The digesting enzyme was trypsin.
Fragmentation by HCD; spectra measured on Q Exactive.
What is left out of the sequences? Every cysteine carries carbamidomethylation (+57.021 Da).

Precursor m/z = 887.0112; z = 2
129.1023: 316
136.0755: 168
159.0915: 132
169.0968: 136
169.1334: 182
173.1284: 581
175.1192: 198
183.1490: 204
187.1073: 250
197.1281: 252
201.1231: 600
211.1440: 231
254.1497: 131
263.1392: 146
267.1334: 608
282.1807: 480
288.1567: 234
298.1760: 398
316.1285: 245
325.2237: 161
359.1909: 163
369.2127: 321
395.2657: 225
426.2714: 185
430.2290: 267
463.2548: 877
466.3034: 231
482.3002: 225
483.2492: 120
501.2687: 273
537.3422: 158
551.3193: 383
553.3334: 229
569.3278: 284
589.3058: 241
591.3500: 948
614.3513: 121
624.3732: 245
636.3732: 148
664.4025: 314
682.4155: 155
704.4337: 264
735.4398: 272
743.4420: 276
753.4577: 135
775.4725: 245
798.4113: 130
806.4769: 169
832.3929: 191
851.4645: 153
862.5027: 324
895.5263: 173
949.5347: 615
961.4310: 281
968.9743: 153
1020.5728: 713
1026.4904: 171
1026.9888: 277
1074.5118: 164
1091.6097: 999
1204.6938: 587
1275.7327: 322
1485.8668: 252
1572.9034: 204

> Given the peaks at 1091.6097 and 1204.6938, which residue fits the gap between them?
A difference of 113.0841 is observed; it matches leucine or isoleucine (L/I), residue mass 113.0841.

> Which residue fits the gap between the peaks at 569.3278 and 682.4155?
The two peaks differ by 113.0877; this matches leucine or isoleucine (L/I), residue mass 113.0841.

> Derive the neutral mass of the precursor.
1772.008 Da, which is the difference m/z − 1.00728 multiplied by 2.

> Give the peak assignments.
267.13: y(2)+ +TF
463.25: y(4)+ +PV
591.35: y(5)+ +K
704.43: y(6)+ +I
775.47: y(7)+ +A
862.50: y(8)+ +S
949.53: y(9)+ +S
1020.57: y(10)+ +A
1091.61: y(11)+ +A
1204.69: y(12)+ +L
1275.73: y(13)+ +A
1485.87: y(15)+ +PL
743.44: y(15)++
1572.90: y(16)+ +S
201.12: b(2)+ +TV
288.16: b(3)+ +S
569.33: b(6)+ +PLA
682.42: b(7)+ +L
753.46: b(8)+ +A
551.32: b(6)-H2O+
664.40: b(7)-H2O+
735.44: b(8)-H2O+
806.48: b(9)-H2O+
173.13: a(2)+
169.10: VS-H2O internal
169.13: PV-CO internal
183.15: PL-CO internal
187.11: VS internal
197.13: PV internal
211.14: PL internal
282.18: PLA internal
298.18: SPL internal
325.22: KPV internal
359.19: SSAI internal
369.21: SPLA internal
395.27: PLAL internal
426.27: KPVT internal
466.30: PLALA internal
537.34: PLALAA internal

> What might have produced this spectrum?
1. TVSPLALAASSAIKPVTF (prob. 99%)

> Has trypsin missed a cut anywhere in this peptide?
There are none.

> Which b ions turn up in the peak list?
b2, b3, b6, b7 and b8.